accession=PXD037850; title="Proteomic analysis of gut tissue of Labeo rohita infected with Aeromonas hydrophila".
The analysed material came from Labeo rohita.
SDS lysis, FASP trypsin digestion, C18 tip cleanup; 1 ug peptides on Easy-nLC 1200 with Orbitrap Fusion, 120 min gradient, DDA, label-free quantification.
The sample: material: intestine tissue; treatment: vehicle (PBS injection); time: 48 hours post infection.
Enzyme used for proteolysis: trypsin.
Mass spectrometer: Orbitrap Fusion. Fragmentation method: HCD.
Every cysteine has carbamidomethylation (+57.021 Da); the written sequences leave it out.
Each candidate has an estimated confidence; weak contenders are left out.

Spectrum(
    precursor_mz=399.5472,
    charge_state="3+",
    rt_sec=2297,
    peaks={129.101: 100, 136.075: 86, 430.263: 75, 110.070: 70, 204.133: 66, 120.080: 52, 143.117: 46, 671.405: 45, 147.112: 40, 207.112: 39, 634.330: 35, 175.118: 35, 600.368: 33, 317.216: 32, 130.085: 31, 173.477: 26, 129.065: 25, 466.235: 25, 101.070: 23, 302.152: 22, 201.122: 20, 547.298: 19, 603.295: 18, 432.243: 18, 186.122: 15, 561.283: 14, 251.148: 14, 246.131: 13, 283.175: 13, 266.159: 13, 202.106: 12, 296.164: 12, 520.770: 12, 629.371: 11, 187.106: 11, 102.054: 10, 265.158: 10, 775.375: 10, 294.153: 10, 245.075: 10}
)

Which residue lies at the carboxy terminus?
Lysine [K].

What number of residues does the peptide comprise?
10 residues long.

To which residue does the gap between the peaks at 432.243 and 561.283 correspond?
The spacing of 129.040 matches glutamate (E), whose residue mass is 129.043.

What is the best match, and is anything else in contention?
(carb)-LHKDVEDLGK (90%)

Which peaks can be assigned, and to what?
immonium E 102.054, immonium H 110.070, a1+ 129.101, y1-NH3+ 130.085, y1+ 147.112, y2-H2O+ 186.122, y2-NH3+ 187.106, y2+ 204.133, a2+ 266.159, b2+ 294.153, y3+ 317.216, y4+ 432.243, y9++ 520.770, y5+ 561.283, y7+ 775.375

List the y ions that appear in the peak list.
y1, y2, y3, y4, y5, y7 and y9.